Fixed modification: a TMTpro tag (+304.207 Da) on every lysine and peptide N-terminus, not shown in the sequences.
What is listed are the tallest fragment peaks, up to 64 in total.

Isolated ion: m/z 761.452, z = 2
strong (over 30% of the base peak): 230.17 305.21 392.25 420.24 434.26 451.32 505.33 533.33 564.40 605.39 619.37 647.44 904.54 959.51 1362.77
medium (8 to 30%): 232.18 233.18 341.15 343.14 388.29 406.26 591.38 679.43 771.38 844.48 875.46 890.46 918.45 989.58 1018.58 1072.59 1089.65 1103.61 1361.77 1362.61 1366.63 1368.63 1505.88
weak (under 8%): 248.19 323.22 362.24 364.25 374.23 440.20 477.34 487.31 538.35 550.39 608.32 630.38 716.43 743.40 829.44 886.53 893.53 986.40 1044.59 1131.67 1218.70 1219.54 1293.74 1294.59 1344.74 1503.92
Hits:
1. EVPMNPVK, probability 99%
PTMs: only the fixed ones | Calculated monoisotopic mass: 1520.8882 Da | Share of listed intensity explained: 38% | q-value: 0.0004 | Precursor neutral mass: 1520.889 Da | Order not shown by the fragments: M4-N5
Annotation: {"305.21": "cleaved tag", "343.14": "internal PMN", "406.26": "a1", "434.26": "b1", "440.20": "internal PMNP", "451.32": "y1", "505.33": "a2", "533.33": "b2", "550.39": "y2", "630.38": "b3", "647.44": "y3", "875.46": "b5", "989.58": "y6"}

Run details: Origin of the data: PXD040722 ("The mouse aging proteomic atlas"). Material from Mus musculus was analysed. The sample: strain: C57BL/6J; genotype: wild type; mixed in run: ages 6, 15, 24 and 30 months. Proteolysis: trypsin. Instrument: Orbitrap Fusion Lumos.